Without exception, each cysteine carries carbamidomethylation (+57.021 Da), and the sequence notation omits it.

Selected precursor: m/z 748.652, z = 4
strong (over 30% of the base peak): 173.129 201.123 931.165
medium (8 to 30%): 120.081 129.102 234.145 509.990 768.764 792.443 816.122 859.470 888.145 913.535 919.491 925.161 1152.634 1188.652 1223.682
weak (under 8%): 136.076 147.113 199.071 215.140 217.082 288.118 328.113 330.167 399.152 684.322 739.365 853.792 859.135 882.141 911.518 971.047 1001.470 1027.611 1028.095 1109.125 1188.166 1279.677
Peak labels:
ion	m/z
y1	147.113
y2	234.145
y15++	913.535
y16++	971.047
y18++	1109.125
y19++	1152.634
y19+++	768.764
y20++	1188.166
y20+++	792.443
y21++	1223.682
y21+++	816.122
y22+++	859.135
y23+++	888.145
y24+++	931.165
b2	201.123
b3	330.167
y1-H2O	129.102
y4-NH3++	215.140
y22-NH3++	1279.677
a2	173.129
int ES-H2O	199.071
int ES	217.082
int SEA	288.118
immonium Y	136.076
Sequence: TVESEAASYLDQISRYYITRAKLVSK, probable, 90%
Modifications: none
Formula: C133H215N35O43
Explained intensity: 76%
Bond coverage: 11 of 25
Organism: Homo sapiens
Residues whose order the peaks leave open: T1-V2, Y9-L10, Q12-V24

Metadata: Sample source (organism): Homo sapiens. Proteins were digested with trypsin. MS2 fragmentation method: HCD.